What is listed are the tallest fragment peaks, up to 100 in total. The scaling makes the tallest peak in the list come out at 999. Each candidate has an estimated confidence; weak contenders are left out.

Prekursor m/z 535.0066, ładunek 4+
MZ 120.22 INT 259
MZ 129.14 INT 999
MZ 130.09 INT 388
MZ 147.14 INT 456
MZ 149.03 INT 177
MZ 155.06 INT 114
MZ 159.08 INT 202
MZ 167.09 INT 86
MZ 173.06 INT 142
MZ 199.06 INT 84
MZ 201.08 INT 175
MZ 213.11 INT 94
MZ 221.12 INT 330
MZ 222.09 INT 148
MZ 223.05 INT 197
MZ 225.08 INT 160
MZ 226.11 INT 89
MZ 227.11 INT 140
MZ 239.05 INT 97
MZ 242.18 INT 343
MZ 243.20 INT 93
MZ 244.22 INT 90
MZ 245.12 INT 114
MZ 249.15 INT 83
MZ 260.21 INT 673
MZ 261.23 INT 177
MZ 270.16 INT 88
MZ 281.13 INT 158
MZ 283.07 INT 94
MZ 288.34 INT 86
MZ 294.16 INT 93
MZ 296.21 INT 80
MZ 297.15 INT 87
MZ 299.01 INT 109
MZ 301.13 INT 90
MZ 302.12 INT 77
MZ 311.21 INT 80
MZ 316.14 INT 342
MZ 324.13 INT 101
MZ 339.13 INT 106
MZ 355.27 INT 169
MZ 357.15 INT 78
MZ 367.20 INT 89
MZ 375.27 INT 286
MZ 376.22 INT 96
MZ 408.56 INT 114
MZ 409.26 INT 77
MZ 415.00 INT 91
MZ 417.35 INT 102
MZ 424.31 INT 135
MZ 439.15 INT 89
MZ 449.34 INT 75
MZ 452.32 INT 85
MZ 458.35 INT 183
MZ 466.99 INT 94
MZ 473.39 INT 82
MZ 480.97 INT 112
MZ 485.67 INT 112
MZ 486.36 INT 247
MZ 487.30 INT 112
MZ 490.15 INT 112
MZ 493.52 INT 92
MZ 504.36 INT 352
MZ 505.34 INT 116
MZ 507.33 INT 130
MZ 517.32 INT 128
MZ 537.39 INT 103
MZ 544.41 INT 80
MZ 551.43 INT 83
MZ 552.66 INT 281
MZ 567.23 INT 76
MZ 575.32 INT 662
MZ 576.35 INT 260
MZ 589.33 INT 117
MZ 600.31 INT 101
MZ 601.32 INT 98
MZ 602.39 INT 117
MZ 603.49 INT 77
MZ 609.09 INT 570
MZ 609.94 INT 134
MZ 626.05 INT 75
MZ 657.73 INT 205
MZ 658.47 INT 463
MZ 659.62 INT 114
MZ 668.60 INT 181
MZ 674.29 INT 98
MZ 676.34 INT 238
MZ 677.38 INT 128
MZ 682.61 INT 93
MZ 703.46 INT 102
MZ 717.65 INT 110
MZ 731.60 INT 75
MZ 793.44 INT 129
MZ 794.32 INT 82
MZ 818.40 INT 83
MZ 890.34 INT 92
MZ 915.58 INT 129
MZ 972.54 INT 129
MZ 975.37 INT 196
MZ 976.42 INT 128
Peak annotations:
ion	m/z
y1+ +K	147.14
y2+ +L	260.21
y3+ +D	375.27
y4+ +E	504.36
y5+ +A	575.32
y6+ +T	676.34
b2+ +LK	242.18
b3+ +I	355.27
b8++	507.33
b9++ +W	600.31
b11++ +DF	731.60
y1-H2O+	129.14
y3-H2O+	357.15
b4-H3PO4+	424.31
b9-H3PO4++	551.43
b10-H3PO4++	609.09
immonium W	159.08
y3+ M+1	376.22
y4+ M+1	505.34
y5+ M+1	576.35
y6+ M+1	677.38
Call: LKIS(+79.97)PEQHWDFTAEDLK [secure]
Elemental formula: C94H142N23O32P; Share of listed intensity explained: 37%; Source protein: Dual specificity mitogen-activated protein kinase kinase 4 (Map2k4, P47809); Residues: 85-101; Neutral mass: 2135.997 Da

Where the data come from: The sample material stems from Mus musculus. Analysis was carried out on Orbitrap Fusion Lumos. Fragment m/z values are accurate only to about 0.5.